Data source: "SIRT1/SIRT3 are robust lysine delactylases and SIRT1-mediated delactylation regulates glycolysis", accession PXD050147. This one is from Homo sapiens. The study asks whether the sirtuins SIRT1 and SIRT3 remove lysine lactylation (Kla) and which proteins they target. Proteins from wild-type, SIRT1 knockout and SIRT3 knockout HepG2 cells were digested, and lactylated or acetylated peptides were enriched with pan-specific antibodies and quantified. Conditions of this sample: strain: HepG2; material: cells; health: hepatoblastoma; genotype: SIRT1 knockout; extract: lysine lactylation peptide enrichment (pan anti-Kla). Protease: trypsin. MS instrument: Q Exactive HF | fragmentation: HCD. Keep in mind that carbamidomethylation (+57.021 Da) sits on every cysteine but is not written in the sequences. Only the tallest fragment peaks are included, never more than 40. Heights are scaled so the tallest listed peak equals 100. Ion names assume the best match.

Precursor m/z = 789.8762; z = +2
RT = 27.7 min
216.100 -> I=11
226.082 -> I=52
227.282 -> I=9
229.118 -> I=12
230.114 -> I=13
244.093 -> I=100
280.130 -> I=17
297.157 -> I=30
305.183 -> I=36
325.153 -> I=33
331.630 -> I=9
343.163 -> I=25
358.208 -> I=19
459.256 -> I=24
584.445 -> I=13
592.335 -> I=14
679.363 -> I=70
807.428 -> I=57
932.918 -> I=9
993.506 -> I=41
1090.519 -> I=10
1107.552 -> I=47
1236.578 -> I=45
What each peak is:
  305.183 y3 +SAK
  592.335 y5 +SK(lac)
  679.363 y6 +S
  807.428 y7 +Q
  993.506 y8 +W
  1107.552 y9 +N
  1236.578 y10 +E
  244.093 b2 +EN
  343.163 b3 +V
  1090.519 y9-17
  226.082 b2-18
  325.153 b3-18
  216.100 a2
  229.118 internal VE
Possible sequences:
  ENVENWQSSK(lac)SAK (90%)
Mods: lactylation on K10; Elemental formula: C66H103N19O26; Monoisotopic mass: 1577.7322 Da; Precursor mass error: +3.6 ppm; Intensity explained: 80%; Bond coverage: 8 of 12; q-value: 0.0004; Protein: Pre-mRNA cleavage complex 2 protein Pcf11 (PCF11, O94913); Observed mass: 1577.738 Da; Order not shown by the fragments: E1-N2, S9-K10, S11-K13